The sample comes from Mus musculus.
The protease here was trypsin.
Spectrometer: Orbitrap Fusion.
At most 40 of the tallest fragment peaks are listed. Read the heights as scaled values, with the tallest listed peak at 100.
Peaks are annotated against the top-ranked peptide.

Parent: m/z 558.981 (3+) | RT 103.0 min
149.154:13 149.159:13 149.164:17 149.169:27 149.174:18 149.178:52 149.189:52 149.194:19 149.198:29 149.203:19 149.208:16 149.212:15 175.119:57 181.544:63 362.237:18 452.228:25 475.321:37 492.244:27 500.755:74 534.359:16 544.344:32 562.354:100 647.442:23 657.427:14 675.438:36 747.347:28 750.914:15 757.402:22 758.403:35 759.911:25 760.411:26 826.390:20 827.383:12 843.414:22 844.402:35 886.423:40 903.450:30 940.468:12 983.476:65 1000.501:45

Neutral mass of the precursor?
1673.921 Da, the result of (m/z minus 1.00728) times 3.

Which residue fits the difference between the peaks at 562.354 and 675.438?
The gap equals 113.084 and corresponds to leucine or isoleucine (L/I), which has a residue mass of 113.084.

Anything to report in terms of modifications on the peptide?
Reportable modification: yes; a TMTpro tag on the N-terminus.

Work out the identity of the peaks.
ion	m/z
b_3	562.35
y_9++	500.76
y_9-NH3	983.48
y_1	175.12
y_9	1000.50
y_8-NH3	886.42
b_2	475.32
b_4	675.44
b_3-H2O	544.34
y_8	903.45
y_9-NH3++	492.24
y_8++	452.23
a_4	647.44
b_1	362.24
a_3	534.36
b_12++	750.91
b_4-H2O	657.43

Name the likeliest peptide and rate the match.
[TMTpro]-GLSLPPACTRAER - confident, 99%

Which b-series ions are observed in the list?
b1, b2, b3, b4 and b12.

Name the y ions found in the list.
y1, y8 and y9.

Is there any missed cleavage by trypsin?
The missed-cleavage count is 1, with no cut after R10.

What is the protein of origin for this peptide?
Creatine kinase U-type, mitochondrial (Ckmt1, P30275), residues 173 to 185.